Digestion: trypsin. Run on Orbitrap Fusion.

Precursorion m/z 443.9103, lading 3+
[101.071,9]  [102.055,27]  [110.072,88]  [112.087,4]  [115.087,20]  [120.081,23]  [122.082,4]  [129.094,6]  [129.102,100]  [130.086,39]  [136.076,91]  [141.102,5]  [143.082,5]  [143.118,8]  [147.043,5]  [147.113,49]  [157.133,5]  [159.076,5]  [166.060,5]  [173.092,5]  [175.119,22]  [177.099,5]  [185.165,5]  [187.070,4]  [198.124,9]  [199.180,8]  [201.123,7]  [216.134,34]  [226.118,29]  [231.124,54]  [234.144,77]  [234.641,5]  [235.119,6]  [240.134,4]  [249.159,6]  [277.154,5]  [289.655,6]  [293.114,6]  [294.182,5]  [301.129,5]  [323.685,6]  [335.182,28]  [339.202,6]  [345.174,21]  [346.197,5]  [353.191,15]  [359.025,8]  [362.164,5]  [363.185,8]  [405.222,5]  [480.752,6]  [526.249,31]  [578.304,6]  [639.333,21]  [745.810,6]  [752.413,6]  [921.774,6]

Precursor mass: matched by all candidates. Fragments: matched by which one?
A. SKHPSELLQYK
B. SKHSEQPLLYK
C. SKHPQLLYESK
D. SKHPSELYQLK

Which one? C, SKHPQLLYESK. The b and y ions that match come to 4 for A, 4 for B, 12 for C and 4 for D.

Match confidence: high, 99%
Annotation: 101.071 (immonium Q); 102.055 (immonium E); 110.072 (immonium H); 129.102 (y1-H2O); 130.086 (y1-NH3); 136.076 (immonium Y); 147.113 (y1); 173.092 (y3-H2O++); 177.099 (b3++); 198.124 (b2-H2O); 216.134 (b2); 226.118 (int(PQ)); 234.144 (y2); 235.119 (int(HP)); 249.159 (int(LY-CO)); 277.154 (int(LY)); 289.655 (b5++); 293.114 (int(YE)); 335.182 (b3-H2O); 339.202 (int(PQL)); 345.174 (y3-H2O); 346.197 (b6++); 353.191 (b3); 363.185 (y3); 480.752 (y8-NH3++); 526.249 (y4); 578.304 (b5); 639.333 (y5); 752.413 (y6)